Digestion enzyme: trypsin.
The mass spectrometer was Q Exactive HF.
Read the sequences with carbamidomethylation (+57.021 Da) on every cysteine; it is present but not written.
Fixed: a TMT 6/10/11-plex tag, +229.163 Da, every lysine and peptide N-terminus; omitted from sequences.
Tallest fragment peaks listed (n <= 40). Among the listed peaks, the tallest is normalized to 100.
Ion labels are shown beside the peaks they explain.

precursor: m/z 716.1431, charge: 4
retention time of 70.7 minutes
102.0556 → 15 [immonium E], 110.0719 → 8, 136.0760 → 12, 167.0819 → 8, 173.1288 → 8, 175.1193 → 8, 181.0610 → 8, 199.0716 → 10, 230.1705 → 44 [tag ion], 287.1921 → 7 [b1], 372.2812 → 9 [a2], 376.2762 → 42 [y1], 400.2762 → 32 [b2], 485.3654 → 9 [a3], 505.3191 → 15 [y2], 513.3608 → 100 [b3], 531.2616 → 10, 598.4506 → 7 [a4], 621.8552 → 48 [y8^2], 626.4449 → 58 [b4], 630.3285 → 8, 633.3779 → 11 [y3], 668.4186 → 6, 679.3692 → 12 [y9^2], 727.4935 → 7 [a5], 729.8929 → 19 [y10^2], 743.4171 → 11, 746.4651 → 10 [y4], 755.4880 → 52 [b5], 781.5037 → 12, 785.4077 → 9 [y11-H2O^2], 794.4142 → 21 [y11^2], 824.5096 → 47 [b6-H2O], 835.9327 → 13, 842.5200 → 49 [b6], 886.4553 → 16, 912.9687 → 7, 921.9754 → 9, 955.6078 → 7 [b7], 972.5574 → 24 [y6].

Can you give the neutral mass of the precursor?
2860.543 Da, found by subtracting 1.00728 from the m/z and multiplying the difference by 4.

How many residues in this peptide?
The peptide has 21 residues.

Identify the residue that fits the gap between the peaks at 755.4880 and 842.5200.
The spacing comes out at 87.0320. That corresponds to serine (S), residue mass 87.0320.

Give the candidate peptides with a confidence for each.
{"GLLIESLATM(ox)ETDNRPELQEK": "99%"}

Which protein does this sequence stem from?
Proteasome adapter and scaffold protein ECM29 (Ecpas, Q6PDI5), residues 1808 to 1828.

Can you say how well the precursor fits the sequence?
Error in ppm: +6.1 (calculated m/z 716.1387).

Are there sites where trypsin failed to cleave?
No missed cleavages.

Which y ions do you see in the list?
y1, y2, y3, y4, y6, y8, y9, y10 and y11.